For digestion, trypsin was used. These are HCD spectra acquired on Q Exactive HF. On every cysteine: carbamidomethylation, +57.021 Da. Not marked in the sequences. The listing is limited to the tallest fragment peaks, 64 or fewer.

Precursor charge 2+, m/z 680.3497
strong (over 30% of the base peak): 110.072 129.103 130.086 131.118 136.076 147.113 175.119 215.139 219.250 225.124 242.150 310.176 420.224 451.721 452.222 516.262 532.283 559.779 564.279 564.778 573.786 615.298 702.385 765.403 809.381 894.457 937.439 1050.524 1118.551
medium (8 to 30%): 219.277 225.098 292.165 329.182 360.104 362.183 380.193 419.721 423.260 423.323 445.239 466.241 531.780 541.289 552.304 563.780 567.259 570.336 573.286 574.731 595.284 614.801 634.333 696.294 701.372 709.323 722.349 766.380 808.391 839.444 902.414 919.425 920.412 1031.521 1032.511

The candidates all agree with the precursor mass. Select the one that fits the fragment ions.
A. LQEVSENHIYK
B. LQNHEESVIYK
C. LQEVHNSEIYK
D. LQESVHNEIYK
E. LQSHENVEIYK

The answer is E, LQSHENVEIYK. Ion matches (b and y): 8 for A, 8 for B, 10 for C, 10 for D and 17 for E.

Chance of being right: 0.99
Peak labels:
m/z 147.113: y1
m/z 310.176: y2
m/z 423.260: y3
m/z 552.304: y4
m/z 894.457: y7
m/z 1031.521: y8
m/z 516.262: y8(2+)
m/z 1118.551: y9
m/z 559.779: y9(2+)
m/z 242.150: b2
m/z 329.182: b3
m/z 466.241: b4
m/z 595.284: b5
m/z 709.323: b6
m/z 808.391: b7
m/z 937.439: b8
m/z 1050.524: b9
m/z 129.103: y1-H2O
m/z 130.086: y1-NH3
m/z 292.165: y2-H2O
m/z 614.801: y10-H2O(2+)
m/z 615.298: y10-NH3(2+)
m/z 225.124: b2-NH3
m/z 919.425: b8-H2O
m/z 920.412: b8-NH3
m/z 1032.511: b9-H2O
m/z 225.098: int. SH
m/z 110.072: imm(H)
m/z 136.076: imm(Y)